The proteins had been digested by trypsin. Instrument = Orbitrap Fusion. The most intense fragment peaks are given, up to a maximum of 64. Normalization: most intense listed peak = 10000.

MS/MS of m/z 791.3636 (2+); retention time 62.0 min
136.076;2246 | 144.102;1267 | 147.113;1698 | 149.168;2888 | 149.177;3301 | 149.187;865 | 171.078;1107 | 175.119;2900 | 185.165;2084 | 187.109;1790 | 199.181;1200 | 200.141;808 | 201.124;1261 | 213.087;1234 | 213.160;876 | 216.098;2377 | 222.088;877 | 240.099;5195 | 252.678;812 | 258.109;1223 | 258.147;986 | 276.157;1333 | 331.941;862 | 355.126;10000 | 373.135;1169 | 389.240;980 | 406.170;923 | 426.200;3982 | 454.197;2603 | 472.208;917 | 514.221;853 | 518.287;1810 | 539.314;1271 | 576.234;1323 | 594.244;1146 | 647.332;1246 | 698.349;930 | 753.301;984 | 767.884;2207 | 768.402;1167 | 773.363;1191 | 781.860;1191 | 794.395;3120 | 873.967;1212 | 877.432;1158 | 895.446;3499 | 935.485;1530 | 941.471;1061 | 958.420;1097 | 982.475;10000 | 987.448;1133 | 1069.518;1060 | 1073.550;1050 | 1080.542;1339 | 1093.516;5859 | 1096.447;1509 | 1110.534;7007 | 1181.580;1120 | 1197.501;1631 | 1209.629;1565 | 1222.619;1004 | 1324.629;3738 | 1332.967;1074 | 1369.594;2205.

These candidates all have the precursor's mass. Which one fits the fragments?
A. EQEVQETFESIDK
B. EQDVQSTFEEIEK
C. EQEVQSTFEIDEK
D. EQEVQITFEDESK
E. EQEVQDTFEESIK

Select B (EQDVQSTFEEIEK). Totals of matched b and y ions: 3 for A, 13 for B, 4 for C, 3 for D and 3 for E.

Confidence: 0.90
Assigned peaks:
y1	147.113
int QS	216.098
b2-H2O	240.099
b2	258.109
y2-H2O	258.147
y2	276.157
b3-H2O	355.126
b3	373.135
y3	389.240
b4-H2O	454.197
b4	472.208
y4	518.287
y5	647.332
y6	794.395
y7-H2O	877.432
y7	895.446
y8	982.475
y9-NH3	1093.516
y9	1110.534
y11	1324.629